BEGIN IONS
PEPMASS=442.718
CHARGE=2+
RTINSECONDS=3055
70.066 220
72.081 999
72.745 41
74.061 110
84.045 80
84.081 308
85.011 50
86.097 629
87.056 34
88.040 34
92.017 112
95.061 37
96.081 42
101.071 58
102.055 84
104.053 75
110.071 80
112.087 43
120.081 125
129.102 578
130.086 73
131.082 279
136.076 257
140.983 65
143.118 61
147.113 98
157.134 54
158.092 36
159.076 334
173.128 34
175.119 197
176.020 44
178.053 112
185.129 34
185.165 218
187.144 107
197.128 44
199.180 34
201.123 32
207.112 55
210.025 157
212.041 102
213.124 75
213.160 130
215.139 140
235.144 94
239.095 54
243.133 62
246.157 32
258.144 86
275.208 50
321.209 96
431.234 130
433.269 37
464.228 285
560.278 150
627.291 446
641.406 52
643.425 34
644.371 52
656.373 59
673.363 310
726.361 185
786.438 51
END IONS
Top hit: SAVYSMAR (99%)
Formula: C37H61N11O12S
Monoisotopic mass: 883.4222 Da
Explained intensity: 37%
Bonds covered: 5 of 7
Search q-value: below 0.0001
Residues whose order the peaks leave open: S1-A2, S5-M6
Identified fragments:
- V immonium, 72.081
- y5, 627.291
- b2, 159.076
- y4, 464.228
- a2, 131.082
- Y immonium, 136.076
- y1, 175.119
- y6, 726.361
- b3, 258.144
- M immonium, 104.053
- R-NH3 immonium, 112.087
- y1-NH3, 158.092
- y2, 246.157

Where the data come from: In terms of species, the sample is from Arabidopsis thaliana. Recorded for this sample: material: seedlings, GFP immunoprecipitate. Protein cleavage by trypsin. Which instrument? Q Exactive Plus.